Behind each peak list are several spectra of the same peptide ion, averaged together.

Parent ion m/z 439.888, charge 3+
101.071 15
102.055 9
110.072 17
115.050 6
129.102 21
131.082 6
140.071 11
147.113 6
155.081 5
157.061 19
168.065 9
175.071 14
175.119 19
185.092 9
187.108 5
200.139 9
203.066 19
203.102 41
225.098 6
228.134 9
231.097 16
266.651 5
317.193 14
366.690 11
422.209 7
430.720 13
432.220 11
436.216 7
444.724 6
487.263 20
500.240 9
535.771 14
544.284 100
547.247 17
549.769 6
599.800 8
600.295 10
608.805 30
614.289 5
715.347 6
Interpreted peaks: y1+ +R at 175.119, y4++ +RNS at 266.651, y6++ +AE at 366.690, y7++ +Q at 430.720, y8++ +L at 487.263, y9++ +N at 544.284, y10++ +E at 608.805, b2+ +TE at 231.097, y6-NH3+ at 715.347, y7-NH3++ at 422.209, y9-NH3++ at 535.771, y10-H2O++ at 599.800, y10-NH3++ at 600.295, a2+ at 203.102, internal-NL-CO at 200.139, internal-NL at 228.134, immonium Q at 101.071, immonium E at 102.055
Putative peptide: TENLQAERNSR (confident)
Mods: none
Calculated monoisotopic mass: 1316.6433 Da

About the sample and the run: The sample was obtained from Escherichia coli. Peptide fragmentation: HCD.